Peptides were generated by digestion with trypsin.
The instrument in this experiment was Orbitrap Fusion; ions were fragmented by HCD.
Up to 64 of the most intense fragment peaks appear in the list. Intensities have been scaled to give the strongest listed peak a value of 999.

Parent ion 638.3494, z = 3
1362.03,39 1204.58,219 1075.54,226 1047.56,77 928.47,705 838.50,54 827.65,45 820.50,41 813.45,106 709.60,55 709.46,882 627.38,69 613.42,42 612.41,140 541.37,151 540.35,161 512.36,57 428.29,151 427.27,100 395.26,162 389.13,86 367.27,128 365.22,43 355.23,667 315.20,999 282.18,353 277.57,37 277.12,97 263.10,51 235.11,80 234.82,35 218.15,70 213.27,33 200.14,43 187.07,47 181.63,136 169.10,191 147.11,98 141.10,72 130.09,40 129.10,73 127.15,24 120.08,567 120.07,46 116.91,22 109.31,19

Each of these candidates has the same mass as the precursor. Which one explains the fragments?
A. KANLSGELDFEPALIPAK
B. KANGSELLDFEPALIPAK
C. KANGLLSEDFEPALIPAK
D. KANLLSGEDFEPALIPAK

Pick D, KANLLSGEDFEPALIPAK. The number of matched b and y ions is 15 for A, 14 for B, 14 for C and 17 for D.

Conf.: 99%
Fragment matches: 120.08 is immonium F, 129.10 is y1-H2O, 130.09 is y1-NH3, 141.10 is int PA-CO, 147.11 is y1, 169.10 is int PA, 187.07 is int GE, 200.14 is b2, 218.15 is y2, 235.11 is int DF-CO, 263.10 is int DF, 277.12 is int FE, 282.18 is int PAL, 315.20 is y3, 355.23 is y7++, 389.13 is int SGED, 395.26 is int PALI, 427.27 is b4, 428.29 is y4, 512.36 is a5, 540.35 is b5, 541.37 is y5, 612.41 is y6, 627.38 is b6, 709.46 is y7, 813.45 is b8, 820.50 is y8-H2O, 838.50 is y8, 928.47 is b9, 1075.54 is b10, 1204.58 is b11